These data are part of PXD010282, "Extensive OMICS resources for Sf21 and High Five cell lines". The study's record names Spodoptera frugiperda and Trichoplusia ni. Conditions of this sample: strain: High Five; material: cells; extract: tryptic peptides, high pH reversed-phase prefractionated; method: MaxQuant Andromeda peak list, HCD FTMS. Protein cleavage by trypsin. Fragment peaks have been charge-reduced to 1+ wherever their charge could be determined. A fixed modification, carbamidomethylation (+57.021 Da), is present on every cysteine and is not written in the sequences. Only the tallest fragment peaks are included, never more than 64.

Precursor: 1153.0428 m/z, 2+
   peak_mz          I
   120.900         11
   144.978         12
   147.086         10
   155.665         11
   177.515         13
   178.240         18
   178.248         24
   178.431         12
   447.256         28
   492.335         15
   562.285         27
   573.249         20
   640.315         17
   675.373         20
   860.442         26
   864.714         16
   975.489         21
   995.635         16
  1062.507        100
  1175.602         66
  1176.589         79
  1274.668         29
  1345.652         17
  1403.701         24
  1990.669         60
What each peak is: 447.26 = y4; 562.29 = y5; 573.25 = b5; 675.37 = y6; 860.44 = y8; 975.49 = y9; 1062.51 = y10; 1175.60 = y11; 1274.67 = y12; 1403.70 = y13
Rank 1: DLTNENNTEVLSDNAIDSNVK
Assignment confidence: 99%
Could also be: nothing close
PTMs: none
Elemental formula: C93H153N27O41
Mass error: -0.3 ppm
Share of listed intensity explained: 52%
Backbone bonds with an ion: 10 of 20
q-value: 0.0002
Residues whose order the peaks leave open: D1-E5, N6-T8, N14-A15, S18-K21